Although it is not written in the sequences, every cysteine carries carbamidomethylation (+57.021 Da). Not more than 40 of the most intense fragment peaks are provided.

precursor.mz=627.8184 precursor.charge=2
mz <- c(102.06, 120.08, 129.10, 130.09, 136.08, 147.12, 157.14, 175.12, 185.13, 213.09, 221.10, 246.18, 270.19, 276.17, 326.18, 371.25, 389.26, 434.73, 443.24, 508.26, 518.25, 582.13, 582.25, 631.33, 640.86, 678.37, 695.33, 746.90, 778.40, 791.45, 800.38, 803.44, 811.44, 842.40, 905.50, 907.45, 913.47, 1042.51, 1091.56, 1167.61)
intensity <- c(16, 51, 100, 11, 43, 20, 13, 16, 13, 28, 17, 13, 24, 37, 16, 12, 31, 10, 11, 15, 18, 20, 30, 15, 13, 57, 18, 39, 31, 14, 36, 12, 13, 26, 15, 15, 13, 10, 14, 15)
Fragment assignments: 175.12 y1 | 508.26 y4 | 678.37 y6 | 791.45 y7 | 905.50 y8 | 1091.56 y10 | 221.10 b2 | 102.06 immonium E | 120.08 immonium F | 136.08 immonium Y
Rank 1: YGENLGLFGER (very strong, 99%)
Modifications: none | Chemical formula: C56H83N15O18 | Monoisotopic mass: 1253.6041 Da | Matched intensity: 28% | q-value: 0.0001 | Source protein: NADH:flavin oxidoreductase/NADH oxidase (yqjM, A0A1D2KKF0) | Position in protein: 186-196 | Organism: Brochothrix thermosphacta | Observed mass: 1253.622 Da | Stretches of unproven order: G6-L7, F8-E10

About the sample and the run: Enzyme used for proteolysis: trypsin. Instrument: Q Exactive HF-X (fragmentation by HCD).